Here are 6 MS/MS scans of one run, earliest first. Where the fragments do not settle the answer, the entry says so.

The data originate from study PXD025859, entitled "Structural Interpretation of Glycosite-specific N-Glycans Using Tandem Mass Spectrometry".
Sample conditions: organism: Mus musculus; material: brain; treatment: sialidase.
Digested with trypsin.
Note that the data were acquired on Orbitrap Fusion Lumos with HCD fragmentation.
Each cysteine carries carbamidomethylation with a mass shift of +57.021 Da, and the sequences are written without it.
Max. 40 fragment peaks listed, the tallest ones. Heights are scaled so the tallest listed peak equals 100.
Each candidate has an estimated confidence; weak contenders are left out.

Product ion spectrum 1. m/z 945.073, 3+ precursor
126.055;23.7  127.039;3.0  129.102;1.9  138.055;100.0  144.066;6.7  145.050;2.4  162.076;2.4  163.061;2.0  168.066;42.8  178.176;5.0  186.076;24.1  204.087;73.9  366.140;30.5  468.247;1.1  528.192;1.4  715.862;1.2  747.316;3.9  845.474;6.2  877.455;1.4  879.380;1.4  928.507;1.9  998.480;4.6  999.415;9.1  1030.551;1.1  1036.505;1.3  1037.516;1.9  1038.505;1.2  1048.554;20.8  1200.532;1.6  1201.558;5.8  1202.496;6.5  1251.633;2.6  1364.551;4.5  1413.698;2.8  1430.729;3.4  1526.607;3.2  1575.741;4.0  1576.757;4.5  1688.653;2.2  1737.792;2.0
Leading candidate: none found

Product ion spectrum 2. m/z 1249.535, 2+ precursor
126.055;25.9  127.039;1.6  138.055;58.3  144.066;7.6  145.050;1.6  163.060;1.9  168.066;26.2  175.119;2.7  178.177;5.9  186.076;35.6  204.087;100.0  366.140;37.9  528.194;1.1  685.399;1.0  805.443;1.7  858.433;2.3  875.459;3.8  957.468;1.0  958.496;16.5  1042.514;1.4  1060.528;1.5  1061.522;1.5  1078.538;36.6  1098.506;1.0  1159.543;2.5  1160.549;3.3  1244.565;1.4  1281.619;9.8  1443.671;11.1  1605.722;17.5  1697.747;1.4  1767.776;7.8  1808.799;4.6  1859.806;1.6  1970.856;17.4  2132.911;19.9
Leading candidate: no confident match

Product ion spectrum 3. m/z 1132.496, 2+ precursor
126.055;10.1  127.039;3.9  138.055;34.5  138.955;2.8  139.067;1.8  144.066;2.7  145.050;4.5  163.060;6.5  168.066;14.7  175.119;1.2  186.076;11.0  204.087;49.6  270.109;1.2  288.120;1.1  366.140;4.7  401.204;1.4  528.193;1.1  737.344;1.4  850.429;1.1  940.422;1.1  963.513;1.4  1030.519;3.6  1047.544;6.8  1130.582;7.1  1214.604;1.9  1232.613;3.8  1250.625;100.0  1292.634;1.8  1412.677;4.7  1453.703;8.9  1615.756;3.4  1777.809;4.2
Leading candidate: GTEILGNSTR with an N-glycan of about 1216 Da, composition not settled - good, 90%
Marked peaks:
oxonium HexNAc fragment	138.055
oxonium HexNAc fragment	144.066
oxonium HexNAc-2H2O	168.066
y1	175.119
oxonium HexNAc-H2O	186.076
oxonium HexNAc	204.087
b3-H2O	270.109
b3	288.120
oxonium HexHexNAc	366.140
b4	401.204
oxonium Hex2HexNAc	528.193
Y0	1047.544
Y1	1250.625
Y2	1453.703
Y3	1615.756
Y4	1777.809

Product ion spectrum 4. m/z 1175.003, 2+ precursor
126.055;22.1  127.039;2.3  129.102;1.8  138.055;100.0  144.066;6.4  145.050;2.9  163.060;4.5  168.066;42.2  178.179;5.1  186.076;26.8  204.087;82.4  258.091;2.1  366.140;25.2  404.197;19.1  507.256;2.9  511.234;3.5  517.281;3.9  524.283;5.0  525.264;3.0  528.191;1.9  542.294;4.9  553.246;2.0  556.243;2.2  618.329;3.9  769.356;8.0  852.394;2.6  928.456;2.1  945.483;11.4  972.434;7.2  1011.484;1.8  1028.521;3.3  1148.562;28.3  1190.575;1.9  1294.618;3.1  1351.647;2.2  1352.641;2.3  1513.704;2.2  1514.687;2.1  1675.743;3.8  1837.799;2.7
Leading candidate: GGN[Glycan:HexNAc3Hex4Fuc1]VTLPCK - good, 90%
Chemical formula: C93H157N15O52S
Residues whose order the peaks leave open: G1-V4, P7-K9
Marked peaks:
y1-H2O	129.102
oxonium HexNAc fragment	138.055
oxonium HexNAc fragment	144.066
oxonium HexNAc-2H2O	168.066
oxonium HexNAc-H2O	186.076
oxonium HexNAc	204.087
PC internal	258.091
oxonium HexHexNAc	366.140
y3	404.197
y4	517.281
b6-H2O	524.283
b6-NH3	525.264
oxonium Hex2HexNAc	528.191
b6	542.294
y5	618.329
Y0	945.483
Y1	1148.562
Y1+Fuc	1294.618
Y2	1351.647
Y2 isotope	1352.641
Y3	1513.704
Y4	1675.743
Y5	1837.799

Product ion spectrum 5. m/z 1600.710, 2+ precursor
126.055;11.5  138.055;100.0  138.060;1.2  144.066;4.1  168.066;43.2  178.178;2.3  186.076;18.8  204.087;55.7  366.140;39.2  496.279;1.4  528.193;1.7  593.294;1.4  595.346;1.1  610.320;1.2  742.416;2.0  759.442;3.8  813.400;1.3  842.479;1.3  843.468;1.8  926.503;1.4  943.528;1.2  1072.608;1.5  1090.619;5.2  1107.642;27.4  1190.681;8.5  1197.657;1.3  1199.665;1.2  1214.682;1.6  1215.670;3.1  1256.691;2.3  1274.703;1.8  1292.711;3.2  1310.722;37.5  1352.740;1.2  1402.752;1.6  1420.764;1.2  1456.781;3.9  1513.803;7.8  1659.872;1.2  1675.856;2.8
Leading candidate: VLTLANFTTK, glycosylated (about 2093 Da of glycan, composition uncertain) - good, 90%
Marked peaks:
oxonium HexNAc fragment	138.055
oxonium HexNAc fragment	144.066
oxonium HexNAc-2H2O	168.066
oxonium HexNAc-H2O	186.076
oxonium HexNAc	204.087
oxonium HexHexNAc	366.140
y4	496.279
oxonium Hex2HexNAc	528.193
y5-NH3	593.294
b6-NH3	595.346
y5	610.320
b7-NH3	742.416
b7	759.442
b8-H2O	842.479
b8-NH3	843.468
b9-H2O	943.528
Y0	1107.642
Y1	1310.722
Y1+Fuc	1456.781
Y2	1513.803
Y2+Fuc	1659.872
Y3	1675.856

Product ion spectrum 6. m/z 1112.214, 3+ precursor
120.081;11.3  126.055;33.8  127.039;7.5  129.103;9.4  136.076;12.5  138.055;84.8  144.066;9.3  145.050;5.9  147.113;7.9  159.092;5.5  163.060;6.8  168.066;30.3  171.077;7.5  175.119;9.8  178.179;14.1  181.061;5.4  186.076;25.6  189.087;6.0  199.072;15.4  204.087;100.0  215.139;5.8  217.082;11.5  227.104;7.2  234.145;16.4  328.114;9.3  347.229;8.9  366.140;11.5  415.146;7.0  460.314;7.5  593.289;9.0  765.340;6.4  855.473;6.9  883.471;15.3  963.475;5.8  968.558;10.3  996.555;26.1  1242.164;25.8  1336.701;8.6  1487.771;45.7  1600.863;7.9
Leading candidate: unassigned